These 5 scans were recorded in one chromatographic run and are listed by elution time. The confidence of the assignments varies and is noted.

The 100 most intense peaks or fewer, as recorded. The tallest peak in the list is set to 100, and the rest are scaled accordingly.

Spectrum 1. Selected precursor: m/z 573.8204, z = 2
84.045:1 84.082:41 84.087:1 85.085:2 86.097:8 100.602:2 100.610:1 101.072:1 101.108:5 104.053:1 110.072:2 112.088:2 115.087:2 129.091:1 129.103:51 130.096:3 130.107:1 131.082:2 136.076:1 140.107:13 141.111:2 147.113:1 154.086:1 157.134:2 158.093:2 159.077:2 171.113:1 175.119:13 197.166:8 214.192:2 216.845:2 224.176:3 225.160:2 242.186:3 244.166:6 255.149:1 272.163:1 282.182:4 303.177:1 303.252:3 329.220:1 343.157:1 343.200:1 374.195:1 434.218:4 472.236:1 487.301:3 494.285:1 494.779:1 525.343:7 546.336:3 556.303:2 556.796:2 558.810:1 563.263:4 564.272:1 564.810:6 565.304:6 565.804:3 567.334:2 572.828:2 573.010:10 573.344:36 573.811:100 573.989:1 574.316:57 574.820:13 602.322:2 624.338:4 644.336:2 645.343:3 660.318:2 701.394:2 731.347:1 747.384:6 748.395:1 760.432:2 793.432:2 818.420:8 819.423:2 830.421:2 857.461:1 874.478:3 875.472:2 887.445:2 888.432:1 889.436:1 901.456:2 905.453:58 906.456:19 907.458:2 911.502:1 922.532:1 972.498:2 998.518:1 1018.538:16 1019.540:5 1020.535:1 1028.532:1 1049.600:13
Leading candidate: KISAK(prop)EMQR
Confidence: highly likely, 90%
Peak annotations:
ion	m/z
immonium E-H2O	84.045
immonium K-NH3	84.082
immonium K-NH3 M+1	85.085
immonium L/I	86.097
immonium Q	101.072
a1	101.108
immonium M	104.053
immonium R-NH3	112.088
y1-NH3	158.093
y1	175.119
a2	214.192
b2-H2O	224.176
b2-NH3	225.160
b2	242.186
int(ISA)	272.163
y2	303.177
b3	329.220
int(SAK(prop))	343.200
y5(2+)	374.195
y3	434.218
y4	563.263
precursor-H2O(2+)	564.810
precursor-NH3(2+)	565.304
precursor-NH3(2+) M+1	565.804
y5	747.384
y6	818.420
y6 M+1	819.423
y7-H2O	887.445
y7-NH3	888.432
y7-NH3 M+1	889.436
y7	905.453
y7 M+1	906.456
y7 M+2	907.458
y8	1018.538
y8 M+1	1019.540
y8 M+2	1020.535

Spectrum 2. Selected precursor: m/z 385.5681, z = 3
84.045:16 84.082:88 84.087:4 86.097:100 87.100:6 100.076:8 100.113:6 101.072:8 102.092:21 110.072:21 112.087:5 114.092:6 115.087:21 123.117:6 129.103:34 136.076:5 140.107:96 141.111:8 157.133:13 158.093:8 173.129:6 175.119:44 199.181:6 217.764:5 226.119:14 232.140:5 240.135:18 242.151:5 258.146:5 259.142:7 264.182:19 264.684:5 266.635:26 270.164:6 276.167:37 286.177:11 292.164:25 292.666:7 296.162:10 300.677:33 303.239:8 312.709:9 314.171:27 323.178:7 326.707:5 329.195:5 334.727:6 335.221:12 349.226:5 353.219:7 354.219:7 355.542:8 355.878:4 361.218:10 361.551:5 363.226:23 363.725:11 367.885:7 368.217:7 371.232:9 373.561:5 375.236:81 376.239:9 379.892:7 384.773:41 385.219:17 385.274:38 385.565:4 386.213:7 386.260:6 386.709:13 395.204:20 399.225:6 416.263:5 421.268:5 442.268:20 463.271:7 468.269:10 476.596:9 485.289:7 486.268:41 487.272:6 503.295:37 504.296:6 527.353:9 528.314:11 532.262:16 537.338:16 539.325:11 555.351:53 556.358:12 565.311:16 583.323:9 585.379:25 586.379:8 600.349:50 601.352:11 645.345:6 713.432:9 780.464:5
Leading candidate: KEK(prop)LPQVTR
Confidence: about even, 50%
Alternatives: K(prop)EKLPQVTR [about even, 40%]
The site of the modification is ambiguous.
Peak annotations, taking the likeliest candidate:
ion	m/z
immonium E-H2O	84.045
immonium K-NH3	84.082
immonium L/I	86.097
immonium L/I M+1	87.100
immonium Q	101.072
immonium R-NH3	112.087
y1-NH3	158.093
y1	175.119
int(PQ)	226.119
b2-H2O	240.135
b2	258.146
y2-NH3	259.142
y2	276.167
int(EK(prop)-CO)	286.177
y5-NH3(2+)	292.164
y5-NH3(2+) M+1	292.666
int(EK(prop)-H2O)	296.162
y5(2+)	300.677
int(EK(prop))	314.171
b5(2+)	326.707
y3	375.236
y3 M+1	376.239
precursor-NH3(3+)	379.892
b3	442.268
y4-H2O	485.289
y4-NH3	486.268
y4-NH3 M+1	487.272
y4	503.295
y4 M+1	504.296
a4	527.353
b4-H2O	537.338
b4	555.351
b4 M+1	556.358
y5-NH3	583.323
y5	600.349
y5 M+1	601.352
y6	713.432
b6	780.464

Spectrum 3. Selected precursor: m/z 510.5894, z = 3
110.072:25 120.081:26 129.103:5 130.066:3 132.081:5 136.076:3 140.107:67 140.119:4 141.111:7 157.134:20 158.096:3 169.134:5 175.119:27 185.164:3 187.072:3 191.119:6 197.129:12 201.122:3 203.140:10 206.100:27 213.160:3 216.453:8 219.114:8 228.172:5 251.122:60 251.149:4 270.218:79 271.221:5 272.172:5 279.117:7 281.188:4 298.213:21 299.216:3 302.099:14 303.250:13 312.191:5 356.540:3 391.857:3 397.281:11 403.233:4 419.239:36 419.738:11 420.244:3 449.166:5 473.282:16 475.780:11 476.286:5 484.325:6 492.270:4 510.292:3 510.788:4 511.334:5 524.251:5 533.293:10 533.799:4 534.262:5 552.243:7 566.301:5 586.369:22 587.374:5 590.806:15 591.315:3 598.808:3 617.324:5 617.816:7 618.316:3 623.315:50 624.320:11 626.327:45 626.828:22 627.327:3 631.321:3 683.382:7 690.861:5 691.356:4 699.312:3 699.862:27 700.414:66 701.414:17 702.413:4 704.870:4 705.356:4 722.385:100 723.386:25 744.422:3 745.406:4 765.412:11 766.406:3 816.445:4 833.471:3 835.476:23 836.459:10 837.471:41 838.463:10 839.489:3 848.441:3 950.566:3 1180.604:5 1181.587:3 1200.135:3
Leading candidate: MFADDLHNLNK(prop)R
Confidence: highly likely, 90%
Peak annotations:
ion	m/z
immonium H	110.072
immonium F	120.081
y1-NH3	158.096
y1	175.119
int(AD)	187.072
int(FA-CO)	191.119
int(FA)	219.114
a2	251.122
int(LH)	251.149
b2	279.117
int(ADD)	302.099
y6(2+)	419.239
y6(2+) M+1	419.738
y6(2+) M+2	420.244
int(FADD)	449.166
y3	473.282
y7(2+)	475.780
y7(2+) M+1	476.286
y8(2+)	533.293
y8(2+) M+1	533.799
y4	586.369
y4 M+1	587.374
y9(2+)	590.806
y10-H2O(2+)	617.324
y10-NH3(2+)	617.816
y10-NH3(2+) M+1	618.316
y10(2+)	626.327
y10(2+) M+1	626.828
y10(2+) M+2	627.327
y5-NH3	683.382
y11-H2O(2+)	690.861
y11(2+)	699.862
y5	700.414
y5 M+1	701.414
y5 M+2	702.413
y6	837.471
y7	950.566
y9	1180.604

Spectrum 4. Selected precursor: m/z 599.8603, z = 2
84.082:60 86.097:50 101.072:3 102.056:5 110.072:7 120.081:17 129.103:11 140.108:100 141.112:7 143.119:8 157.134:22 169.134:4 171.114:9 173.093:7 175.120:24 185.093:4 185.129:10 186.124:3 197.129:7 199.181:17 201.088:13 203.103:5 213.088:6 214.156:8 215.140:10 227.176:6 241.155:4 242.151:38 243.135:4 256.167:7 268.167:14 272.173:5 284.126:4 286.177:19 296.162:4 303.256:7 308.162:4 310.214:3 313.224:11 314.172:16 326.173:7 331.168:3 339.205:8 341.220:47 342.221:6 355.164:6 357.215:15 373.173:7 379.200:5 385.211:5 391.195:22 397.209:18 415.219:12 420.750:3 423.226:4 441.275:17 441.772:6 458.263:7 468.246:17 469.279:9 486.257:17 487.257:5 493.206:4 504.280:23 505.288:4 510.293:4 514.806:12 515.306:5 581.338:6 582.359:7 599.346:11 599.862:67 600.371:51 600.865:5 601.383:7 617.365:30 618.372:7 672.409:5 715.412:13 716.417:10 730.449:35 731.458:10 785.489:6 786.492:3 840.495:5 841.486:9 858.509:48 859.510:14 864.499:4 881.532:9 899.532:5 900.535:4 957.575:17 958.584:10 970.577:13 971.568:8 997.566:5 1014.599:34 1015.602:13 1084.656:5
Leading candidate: K(prop)GVQLLLSER
Confidence: highly likely, 90%
Peak annotations:
ion	m/z
immonium L/I	86.097
immonium Q	101.072
immonium E	102.056
a1	157.134
y1	175.120
int(LL-CO)	199.181
a2	214.156
int(LL)	227.176
b2	242.151
a3	313.224
b3	341.220
b3 M+1	342.221
y6-NH3(2+)	357.215
y3	391.195
y7-H2O(2+)	420.750
b4	469.279
y4	504.280
y4 M+1	505.288
b5	582.359
precursor(2+)	599.862
y5	617.365
y5 M+1	618.372
y6	730.449
y6 M+1	731.458
y7-H2O	840.495
y7-NH3	841.486
y7	858.509
y7 M+1	859.510
y8	957.575
y8 M+1	958.584
y9-NH3	997.566
y9	1014.599
y9 M+1	1015.602

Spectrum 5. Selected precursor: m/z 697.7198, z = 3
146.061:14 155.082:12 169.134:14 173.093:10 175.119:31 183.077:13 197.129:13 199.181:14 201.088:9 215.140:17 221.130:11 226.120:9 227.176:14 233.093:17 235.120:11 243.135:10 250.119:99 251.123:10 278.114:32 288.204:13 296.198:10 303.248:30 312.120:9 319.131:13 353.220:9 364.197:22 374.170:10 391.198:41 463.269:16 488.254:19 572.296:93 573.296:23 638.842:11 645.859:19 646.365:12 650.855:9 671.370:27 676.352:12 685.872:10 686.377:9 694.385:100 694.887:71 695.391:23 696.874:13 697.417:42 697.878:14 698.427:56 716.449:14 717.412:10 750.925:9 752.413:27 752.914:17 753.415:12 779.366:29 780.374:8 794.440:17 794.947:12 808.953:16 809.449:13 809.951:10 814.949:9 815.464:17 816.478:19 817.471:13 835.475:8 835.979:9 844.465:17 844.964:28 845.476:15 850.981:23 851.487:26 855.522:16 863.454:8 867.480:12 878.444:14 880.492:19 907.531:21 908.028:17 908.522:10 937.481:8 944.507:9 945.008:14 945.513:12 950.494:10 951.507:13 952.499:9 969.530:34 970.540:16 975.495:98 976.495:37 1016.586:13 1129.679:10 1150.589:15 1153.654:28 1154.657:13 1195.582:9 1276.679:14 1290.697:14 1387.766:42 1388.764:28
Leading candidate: NYLLSLPHK(prop)NK(prop)VPWNR
Confidence: highly likely, 90%
Peak annotations:
ion	m/z
int(VP-CO)	169.134
y1	175.119
int(VP)	197.129
int(LL-CO)	199.181
int(LL)	227.176
int(PH)	235.120
a2	250.119
a2 M+1	251.123
b2	278.114
b3-NH3	374.170
b3	391.198
y4	572.296
y4 M+1	573.296
y9(2+)	645.859
y9(2+) M+1	646.365
y5	671.370
y10-NH3(2+)	685.872
y10-NH3(2+) M+1	686.377
y10(2+)	694.385
y10(2+) M+1	694.887
y10(2+) M+2	695.391
y11(2+)	750.925
y12(2+)	794.440
y12(2+) M+1	794.947
b13(2+)	808.953
b13(2+) M+1	809.449
b13(2+) M+2	809.951
int(PHK(prop)NK(prop)V)	816.478
y13(2+)	850.981
y13(2+) M+1	851.487
y14(2+)	907.531
y14(2+) M+1	908.028
y14(2+) M+2	908.522
y7-NH3	952.499
y7	969.530
y7 M+1	970.540
y8	1153.654
y8 M+1	1154.657
y9	1290.697
y10	1387.766
y10 M+1	1388.764

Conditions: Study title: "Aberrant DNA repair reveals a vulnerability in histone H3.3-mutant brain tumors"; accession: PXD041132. This sample is of Homo sapiens origin. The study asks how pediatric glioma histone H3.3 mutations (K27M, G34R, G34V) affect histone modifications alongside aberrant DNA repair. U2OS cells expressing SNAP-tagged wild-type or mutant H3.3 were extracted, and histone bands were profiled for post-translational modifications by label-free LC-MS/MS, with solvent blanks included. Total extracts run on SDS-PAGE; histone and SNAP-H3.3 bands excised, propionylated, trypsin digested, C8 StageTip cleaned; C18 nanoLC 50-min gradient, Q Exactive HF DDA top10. Sample conditions: strain: U2OS; material: cells (histone gel bands from total extract). Enzyme used for proteolysis: trypsin. Acquisition: HCD on Q Exactive HF.